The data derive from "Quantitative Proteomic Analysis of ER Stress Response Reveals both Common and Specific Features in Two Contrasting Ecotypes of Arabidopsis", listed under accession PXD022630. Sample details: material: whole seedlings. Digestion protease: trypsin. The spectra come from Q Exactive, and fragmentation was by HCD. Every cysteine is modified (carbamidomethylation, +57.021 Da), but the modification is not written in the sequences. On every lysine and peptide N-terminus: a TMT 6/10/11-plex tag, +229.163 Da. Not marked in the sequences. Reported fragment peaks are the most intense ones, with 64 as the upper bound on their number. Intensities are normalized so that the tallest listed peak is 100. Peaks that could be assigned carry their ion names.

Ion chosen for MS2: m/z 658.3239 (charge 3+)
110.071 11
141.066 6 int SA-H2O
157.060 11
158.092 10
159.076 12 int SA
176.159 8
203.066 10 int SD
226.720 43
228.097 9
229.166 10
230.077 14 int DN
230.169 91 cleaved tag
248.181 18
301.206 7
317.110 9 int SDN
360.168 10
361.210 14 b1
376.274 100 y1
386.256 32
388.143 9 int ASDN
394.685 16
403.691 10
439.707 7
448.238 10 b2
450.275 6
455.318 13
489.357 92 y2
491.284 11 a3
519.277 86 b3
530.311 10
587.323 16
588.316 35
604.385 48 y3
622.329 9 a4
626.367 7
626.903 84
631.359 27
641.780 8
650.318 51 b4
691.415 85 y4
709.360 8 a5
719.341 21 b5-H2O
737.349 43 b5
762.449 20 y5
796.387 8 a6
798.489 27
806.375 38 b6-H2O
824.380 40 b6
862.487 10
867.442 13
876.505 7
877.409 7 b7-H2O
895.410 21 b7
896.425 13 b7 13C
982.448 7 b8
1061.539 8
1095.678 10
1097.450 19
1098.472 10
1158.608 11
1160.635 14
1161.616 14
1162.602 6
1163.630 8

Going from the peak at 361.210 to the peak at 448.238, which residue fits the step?
Gap: 87.028 | Match: serine (S) | Residue mass: 87.032

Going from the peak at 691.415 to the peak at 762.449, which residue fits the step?
Between the peaks lies a gap of 71.034, matching alanine (A), for which the residue mass is 71.037.

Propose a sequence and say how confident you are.
MSAMSSASDNASDLK, probability 99%

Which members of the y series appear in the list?
y1, y2, y3, y4 and y5.